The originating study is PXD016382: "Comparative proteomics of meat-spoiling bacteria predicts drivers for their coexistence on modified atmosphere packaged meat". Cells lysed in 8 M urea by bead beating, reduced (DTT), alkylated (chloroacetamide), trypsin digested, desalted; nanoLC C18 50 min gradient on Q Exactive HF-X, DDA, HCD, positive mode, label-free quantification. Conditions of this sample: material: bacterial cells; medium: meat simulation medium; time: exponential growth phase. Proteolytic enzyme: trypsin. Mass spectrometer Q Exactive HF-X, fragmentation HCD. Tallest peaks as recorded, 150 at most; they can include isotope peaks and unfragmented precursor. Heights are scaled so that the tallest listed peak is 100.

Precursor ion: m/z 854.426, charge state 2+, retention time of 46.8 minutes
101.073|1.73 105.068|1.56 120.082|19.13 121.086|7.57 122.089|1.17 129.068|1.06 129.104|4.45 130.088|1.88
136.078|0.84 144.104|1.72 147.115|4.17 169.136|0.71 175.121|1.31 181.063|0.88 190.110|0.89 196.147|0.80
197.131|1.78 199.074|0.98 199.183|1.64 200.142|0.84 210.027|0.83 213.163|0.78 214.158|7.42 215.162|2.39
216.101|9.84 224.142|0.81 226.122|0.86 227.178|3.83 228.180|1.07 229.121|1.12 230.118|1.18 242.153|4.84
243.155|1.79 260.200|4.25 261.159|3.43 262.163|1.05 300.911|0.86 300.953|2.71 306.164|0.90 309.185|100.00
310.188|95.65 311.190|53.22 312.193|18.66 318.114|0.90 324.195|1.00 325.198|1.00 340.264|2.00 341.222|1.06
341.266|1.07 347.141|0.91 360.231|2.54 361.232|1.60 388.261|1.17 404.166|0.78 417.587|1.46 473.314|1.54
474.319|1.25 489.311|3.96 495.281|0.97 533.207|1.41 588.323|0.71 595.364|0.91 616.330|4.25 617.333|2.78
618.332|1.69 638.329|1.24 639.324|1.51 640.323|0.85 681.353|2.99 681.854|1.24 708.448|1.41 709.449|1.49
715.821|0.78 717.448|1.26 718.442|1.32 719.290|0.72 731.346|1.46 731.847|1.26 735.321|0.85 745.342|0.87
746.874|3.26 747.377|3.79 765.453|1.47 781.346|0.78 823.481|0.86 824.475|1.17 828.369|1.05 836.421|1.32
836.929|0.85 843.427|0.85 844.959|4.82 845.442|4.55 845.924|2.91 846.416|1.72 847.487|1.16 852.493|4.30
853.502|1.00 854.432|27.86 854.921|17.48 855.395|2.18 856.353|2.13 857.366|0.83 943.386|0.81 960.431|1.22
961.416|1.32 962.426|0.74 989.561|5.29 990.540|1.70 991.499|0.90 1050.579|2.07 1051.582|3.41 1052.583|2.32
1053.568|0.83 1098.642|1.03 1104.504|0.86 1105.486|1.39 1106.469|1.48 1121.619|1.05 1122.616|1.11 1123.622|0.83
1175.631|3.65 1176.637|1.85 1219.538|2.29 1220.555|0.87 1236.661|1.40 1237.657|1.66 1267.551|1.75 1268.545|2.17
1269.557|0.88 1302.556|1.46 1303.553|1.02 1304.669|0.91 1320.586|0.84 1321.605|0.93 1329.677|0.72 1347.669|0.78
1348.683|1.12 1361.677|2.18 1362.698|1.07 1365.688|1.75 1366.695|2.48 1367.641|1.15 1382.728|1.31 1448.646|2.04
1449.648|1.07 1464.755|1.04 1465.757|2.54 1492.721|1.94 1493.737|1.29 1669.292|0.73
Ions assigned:
- y1+ +K, 147.115
- y2+ +I, 260.200
- y3+ +Q, 388.261
- y4+ +T, 489.311
- y6+ +YI, 765.453
- y7+ +S, 852.493
- y8+ +H, 989.561
- y8++, 495.281
- y9+ +W, 1175.631
- y9++, 588.323
- y10+ +E, 1304.669
- y11++ +G, 681.353
- y12++ +M, 746.874
- b2+ +SQ, 216.101
- b3+ +M, 347.141
- b4+ +G, 404.166
- b5+ +E, 533.207
- b6+ +W, 719.290
- b7+ +H, 856.353
- b8+ +S, 943.386
- b10+ +YI, 1219.538
- b11+ +T, 1320.586
- b12+ +Q, 1448.646
- y1-H2O+, 129.104
- y1-NH3+, 130.088
- b2-NH3+, 199.074
- b11-H2O+, 1302.556
- b12-H2O++, 715.821
- int. MGE, 318.114
- imm. Q, 101.073
- imm. Y, 136.078
- y11++ iso1, 681.854
- y12++ iso1, 747.377
- y7+ iso1, 853.502
- y9+ iso1, 1176.637
- b11-H2O+ iso1, 1303.553
- b12+ iso1, 1449.648
Plausible peptides: {"SQMGEWHSYITQIK": 0.99}
Monoisotopic mass: 1706.8086 Da; Bond coverage: 11 of 13; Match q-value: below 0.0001; Neutral mass: 1706.837 Da; Order taken from the database: S1-Q2, Y9-I10